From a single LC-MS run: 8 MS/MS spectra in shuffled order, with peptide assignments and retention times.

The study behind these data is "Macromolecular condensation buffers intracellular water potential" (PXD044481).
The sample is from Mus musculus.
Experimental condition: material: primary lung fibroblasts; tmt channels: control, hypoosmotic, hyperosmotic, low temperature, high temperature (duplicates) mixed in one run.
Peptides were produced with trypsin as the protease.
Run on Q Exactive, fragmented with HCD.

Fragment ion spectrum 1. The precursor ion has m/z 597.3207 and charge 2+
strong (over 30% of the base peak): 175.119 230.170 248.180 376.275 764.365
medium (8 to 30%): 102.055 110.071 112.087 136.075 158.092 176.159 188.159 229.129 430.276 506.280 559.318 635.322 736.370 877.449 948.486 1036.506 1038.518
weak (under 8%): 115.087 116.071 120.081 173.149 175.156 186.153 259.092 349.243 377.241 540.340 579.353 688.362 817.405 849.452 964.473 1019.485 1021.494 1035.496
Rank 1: [+229.1629]-FEEELAAR (0.99)
Peaks accounted for:
| m/z | ion |
|---|---|
| 175.119 | y(1) |
| 430.276 | y(4) |
| 559.318 | y(5) |
| 688.362 | y(6) |
| 817.405 | y(7) |
| 377.241 | b(1) |
| 506.280 | b(2) |
| 635.322 | b(3) |
| 764.365 | b(4) |
| 877.449 | b(5) |
| 948.486 | b(6) |
| 158.092 | y(1)-NH3 |
| 229.129 | y(2)-NH3 |
| 349.243 | a(1) |
| 736.370 | a(4) |
| 849.452 | a(5) |
| 102.055 | immonium E |
| 112.087 | immonium R-NH3 |
| 120.081 | immonium F |
| 230.170 | tag ion |
RT (min): 80.7

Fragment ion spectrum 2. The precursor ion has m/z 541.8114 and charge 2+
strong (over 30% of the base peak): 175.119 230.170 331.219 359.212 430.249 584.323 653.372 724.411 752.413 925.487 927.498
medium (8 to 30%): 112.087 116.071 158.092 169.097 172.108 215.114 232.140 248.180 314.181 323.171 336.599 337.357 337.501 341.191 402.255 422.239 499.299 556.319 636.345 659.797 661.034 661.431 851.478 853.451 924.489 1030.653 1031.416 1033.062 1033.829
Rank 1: [+229.1629]-EAPGPAVGR (0.99)
Peaks accounted for:
| m/z | ion |
|---|---|
| 175.119 | y(1) |
| 232.140 | y(2) |
| 499.299 | y(5) |
| 556.319 | y(6) |
| 653.372 | y(7) |
| 724.411 | y(8) |
| 359.212 | b(1) |
| 430.249 | b(2) |
| 584.323 | b(4) |
| 752.413 | b(6) |
| 851.478 | b(7) |
| 158.092 | y(1)-NH3 |
| 215.114 | y(2)-NH3 |
| 314.181 | y(3)-NH3 |
| 636.345 | y(7)-NH3 |
| 331.219 | a(1) |
| 402.255 | a(2) |
| 169.097 | int. AP |
| 323.171 | int. APGP |
| 422.239 | int. PGPAV |
| 112.087 | immonium R-NH3 |
| 230.170 | tag ion |
RT (min): 38.5

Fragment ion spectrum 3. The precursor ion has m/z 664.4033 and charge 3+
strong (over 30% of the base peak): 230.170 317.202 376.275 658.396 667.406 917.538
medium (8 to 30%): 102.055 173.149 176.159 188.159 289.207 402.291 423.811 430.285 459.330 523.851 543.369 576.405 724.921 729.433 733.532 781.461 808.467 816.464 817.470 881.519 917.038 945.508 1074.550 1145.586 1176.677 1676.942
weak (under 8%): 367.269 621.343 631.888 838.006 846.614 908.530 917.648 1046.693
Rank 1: [+229.1629]-SLLDASEEAIK[+229.1629]K[+229.1629] (0.99)
Peaks accounted for:
| m/z | ion |
|---|---|
| 376.275 | y(1) |
| 733.532 | y(2) |
| 367.269 | y(2)^2 |
| 846.614 | y(3) |
| 423.811 | y(3)^2 |
| 917.648 | y(4) |
| 459.330 | y(4)^2 |
| 1046.693 | y(5) |
| 523.851 | y(5)^2 |
| 631.888 | y(7)^2 |
| 667.406 | y(8)^2 |
| 724.921 | y(9)^2 |
| 781.461 | y(10)^2 |
| 838.006 | y(11)^2 |
| 317.202 | b(1) |
| 430.285 | b(2) |
| 543.369 | b(3) |
| 658.396 | b(4) |
| 729.433 | b(5) |
| 816.464 | b(6) |
| 945.508 | b(7) |
| 1074.550 | b(8) |
| 1145.586 | b(9) |
| 808.467 | b(11)^2 |
| 289.207 | a(1) |
| 402.291 | a(2) |
| 102.055 | immonium E |
| 230.170 | tag ion |
| 817.470 | b(6) isotope |
RT (min): 112.6

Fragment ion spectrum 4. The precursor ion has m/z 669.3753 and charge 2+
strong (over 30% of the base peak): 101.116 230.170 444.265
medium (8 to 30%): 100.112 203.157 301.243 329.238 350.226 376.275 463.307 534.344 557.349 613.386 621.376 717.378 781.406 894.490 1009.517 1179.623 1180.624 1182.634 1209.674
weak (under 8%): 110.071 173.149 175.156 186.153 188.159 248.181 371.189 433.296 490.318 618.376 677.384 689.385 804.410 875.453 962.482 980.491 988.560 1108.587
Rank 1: [+229.1629]-VDLC[+57.0215]SASK[+229.1629] (0.99)
Peaks accounted for:
| m/z | ion |
|---|---|
| 376.275 | y(1) |
| 463.307 | y(2) |
| 534.344 | y(3) |
| 621.376 | y(4) |
| 781.406 | y(5) |
| 894.490 | y(6) |
| 1009.517 | y(7) |
| 329.238 | b(1) |
| 444.265 | b(2) |
| 557.349 | b(3) |
| 717.378 | b(4) |
| 804.410 | b(5) |
| 875.453 | b(6) |
| 962.482 | b(7) |
| 301.243 | a(1) |
| 689.385 | a(4) |
| 230.170 | tag ion |
RT (min): 72.5

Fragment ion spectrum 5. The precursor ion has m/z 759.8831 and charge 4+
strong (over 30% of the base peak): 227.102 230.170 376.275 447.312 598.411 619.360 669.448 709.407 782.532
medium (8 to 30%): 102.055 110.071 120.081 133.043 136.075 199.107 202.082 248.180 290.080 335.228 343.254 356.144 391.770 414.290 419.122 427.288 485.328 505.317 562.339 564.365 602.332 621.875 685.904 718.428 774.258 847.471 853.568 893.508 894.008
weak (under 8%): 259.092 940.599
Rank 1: [+229.1629]-LAALALASSENSSTPEEC[+57.0215]EEVNEK[+229.1629] (0.99)
Peaks accounted for:
| m/z | ion |
|---|---|
| 376.275 | y(1) |
| 505.317 | y(2) |
| 619.360 | y(3) |
| 718.428 | y(4) |
| 847.471 | y(5) |
| 343.254 | b(1) |
| 414.290 | b(2) |
| 485.328 | b(3) |
| 598.411 | b(4) |
| 669.448 | b(5) |
| 782.532 | b(6) |
| 853.568 | b(7) |
| 940.599 | b(8) |
| 602.332 | y(3)-NH3 |
| 199.107 | int. TP |
| 202.082 | int. NS |
| 227.102 | int. PE |
| 259.092 | int. EE |
| 290.080 | int. EC[+57.0215] |
| 356.144 | int. PEE |
| 419.122 | int. EEC[+57.0215] |
| 774.258 | int. PEEC[+57.0215]EE |
| 102.055 | immonium E |
| 133.043 | immonium C(cam) |
| 230.170 | tag ion |
RT (min): 125.3

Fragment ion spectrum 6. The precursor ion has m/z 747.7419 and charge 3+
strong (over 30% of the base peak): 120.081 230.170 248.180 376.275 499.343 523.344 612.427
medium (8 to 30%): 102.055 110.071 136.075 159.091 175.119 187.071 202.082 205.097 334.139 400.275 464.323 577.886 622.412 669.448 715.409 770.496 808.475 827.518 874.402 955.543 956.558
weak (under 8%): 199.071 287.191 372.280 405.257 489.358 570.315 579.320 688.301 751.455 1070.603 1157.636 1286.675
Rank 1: [+229.1629]-GIVIGTGENSEFGEVFK[+229.1629] (0.99)
Peaks accounted for:
| m/z | ion |
|---|---|
| 376.275 | y(1) |
| 523.344 | y(2) |
| 622.412 | y(3) |
| 751.455 | y(4) |
| 808.475 | y(5) |
| 955.543 | y(6) |
| 287.191 | b(1) |
| 400.275 | b(2) |
| 499.343 | b(3) |
| 612.427 | b(4) |
| 669.448 | b(5) |
| 770.496 | b(6) |
| 827.518 | b(7) |
| 956.558 | b(8) |
| 1070.603 | b(9) |
| 1157.636 | b(10) |
| 1286.675 | b(11) |
| 372.280 | a(2) |
| 187.071 | int. GE |
| 202.082 | int. NS |
| 205.097 | int. FG |
| 334.139 | int. EFG |
| 102.055 | immonium E |
| 120.081 | immonium F |
| 230.170 | tag ion |
RT (min): 139.9

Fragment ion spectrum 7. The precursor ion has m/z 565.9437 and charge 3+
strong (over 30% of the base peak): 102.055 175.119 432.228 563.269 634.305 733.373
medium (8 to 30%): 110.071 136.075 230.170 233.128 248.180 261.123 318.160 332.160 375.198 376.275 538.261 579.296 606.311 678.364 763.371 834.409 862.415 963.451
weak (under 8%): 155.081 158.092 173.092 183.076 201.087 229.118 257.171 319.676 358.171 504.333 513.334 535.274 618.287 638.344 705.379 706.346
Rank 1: [+229.1629]-SDMAVEAGAPYAER (0.99)
Peaks accounted for:
| m/z | ion |
|---|---|
| 175.119 | y(1) |
| 375.198 | y(3) |
| 538.261 | y(4) |
| 318.160 | y(5)^2 |
| 706.346 | y(6) |
| 763.371 | y(7) |
| 834.409 | y(8) |
| 963.451 | y(9) |
| 432.228 | b(2) |
| 563.269 | b(3) |
| 634.305 | b(4) |
| 733.373 | b(5) |
| 862.415 | b(6) |
| 158.092 | y(1)-NH3 |
| 358.171 | y(3)-NH3 |
| 261.123 | y(4)-NH3^2 |
| 618.287 | y(5)-NH3 |
| 535.274 | a(3) |
| 606.311 | a(4) |
| 705.379 | a(5) |
| 173.092 | int. EA-CO |
| 183.076 | int. EA-H2O |
| 201.087 | int. EA |
| 229.118 | int. VE |
| 332.160 | int. APY |
| 102.055 | immonium E |
| 136.075 | immonium Y |
| 230.170 | tag ion |
RT (min): 72.4

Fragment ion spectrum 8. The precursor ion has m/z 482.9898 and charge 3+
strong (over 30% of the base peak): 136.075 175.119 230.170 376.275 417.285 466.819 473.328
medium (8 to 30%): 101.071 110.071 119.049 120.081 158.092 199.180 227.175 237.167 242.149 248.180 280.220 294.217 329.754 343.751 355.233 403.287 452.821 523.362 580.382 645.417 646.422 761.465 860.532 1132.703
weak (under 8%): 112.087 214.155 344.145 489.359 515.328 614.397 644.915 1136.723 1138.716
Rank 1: [+229.1629]-K[+229.1629]VFVINLR (0.99)
Peaks accounted for:
| m/z | ion |
|---|---|
| 175.119 | y(1) |
| 515.328 | y(4) |
| 614.397 | y(5) |
| 761.465 | y(6) |
| 860.532 | y(7) |
| 294.217 | b(1)^2 |
| 343.751 | b(2)^2 |
| 417.285 | b(3)^2 |
| 466.819 | b(4)^2 |
| 523.362 | b(5)^2 |
| 580.382 | b(6)^2 |
| 158.092 | y(1)-NH3 |
| 112.087 | immonium R-NH3 |
| 120.081 | immonium F |
| 230.170 | tag ion |
RT (min): 116.4